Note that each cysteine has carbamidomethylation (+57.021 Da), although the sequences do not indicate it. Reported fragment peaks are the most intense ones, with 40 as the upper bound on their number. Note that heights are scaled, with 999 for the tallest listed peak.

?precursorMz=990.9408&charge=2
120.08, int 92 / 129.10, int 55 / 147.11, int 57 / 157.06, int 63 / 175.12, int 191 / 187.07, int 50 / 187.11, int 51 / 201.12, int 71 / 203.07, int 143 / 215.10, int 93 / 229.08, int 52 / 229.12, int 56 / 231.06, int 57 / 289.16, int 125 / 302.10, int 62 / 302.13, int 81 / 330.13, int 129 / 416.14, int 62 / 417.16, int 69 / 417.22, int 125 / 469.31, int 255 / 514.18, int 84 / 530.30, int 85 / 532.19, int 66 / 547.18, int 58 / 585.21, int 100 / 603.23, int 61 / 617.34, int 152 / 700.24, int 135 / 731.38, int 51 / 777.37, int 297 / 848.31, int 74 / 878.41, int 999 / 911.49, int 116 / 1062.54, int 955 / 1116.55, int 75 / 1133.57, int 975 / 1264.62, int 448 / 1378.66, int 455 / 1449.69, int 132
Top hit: SDVDDANMAAITCSLQNR - 99%
Molecular formula: C77H129N25O32S2
Mass error: -0.3 ppm
Share of listed intensity explained: 88%
Backbone bonds with an ion: 15 of 17
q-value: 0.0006
Precursor neutral mass: 1979.867 Da
Residues whose order the peaks leave open: S1-D2, A10-I11
Fragment ions: y1 (175.12) | y2 (289.16) | y3 (417.22) | y4 (530.30) | y5 (617.34) | y6 (777.37) | y7 (878.41) | y9 (1062.54) | y10 (1133.57) | y11 (1264.62) | y12 (1378.66) | y13 (1449.69) | b2 (203.07) | b3 (302.13) | b4 (417.16) | b5 (532.19) | b6 (603.23) | b8 (848.31) | y10-NH3 (1116.55) | b5-H2O (514.18) | b6-H2O (585.21) | b7-NH3 (700.24) | int. DA (187.07) | int. DV-CO (187.11) | int. SL (201.12) | int. DV (215.10) | int. DD (231.06) | int. DDA (302.10) | int. DVD (330.13) | int. DDAN (416.14)

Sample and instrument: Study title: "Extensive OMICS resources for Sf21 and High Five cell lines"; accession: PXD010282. Species listed for the study: Spodoptera frugiperda and Trichoplusia ni. Conditions of this sample: strain: Sf21; material: cells; extract: tryptic peptides, high pH reversed-phase prefractionated; method: MaxQuant Andromeda peak list, HCD FTMS. For digestion, trypsin was used. Fragments with a clear isotope pattern were recalculated as singly charged ions.